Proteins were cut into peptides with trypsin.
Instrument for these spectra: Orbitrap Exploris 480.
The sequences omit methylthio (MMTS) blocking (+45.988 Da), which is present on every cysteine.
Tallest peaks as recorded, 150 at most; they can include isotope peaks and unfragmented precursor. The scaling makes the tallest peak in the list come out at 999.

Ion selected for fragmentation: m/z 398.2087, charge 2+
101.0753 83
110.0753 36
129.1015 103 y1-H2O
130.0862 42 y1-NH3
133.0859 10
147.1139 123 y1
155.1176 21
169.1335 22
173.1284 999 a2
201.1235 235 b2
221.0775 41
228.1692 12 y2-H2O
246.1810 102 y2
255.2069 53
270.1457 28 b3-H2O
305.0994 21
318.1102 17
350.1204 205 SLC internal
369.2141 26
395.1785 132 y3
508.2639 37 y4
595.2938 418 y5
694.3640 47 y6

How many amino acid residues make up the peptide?
The peptide is 7 residues long.

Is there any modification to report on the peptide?
No.

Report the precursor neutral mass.
794.403 Da; that is (m/z − 1.00728) times 2.

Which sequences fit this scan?
TVSLCVK 99%

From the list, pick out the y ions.
y1, y2, y3, y4, y5 and y6.

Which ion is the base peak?
m/z 173.1284 is identified as a2, representing the first 2 residues (TV), charge 1+, minus CO.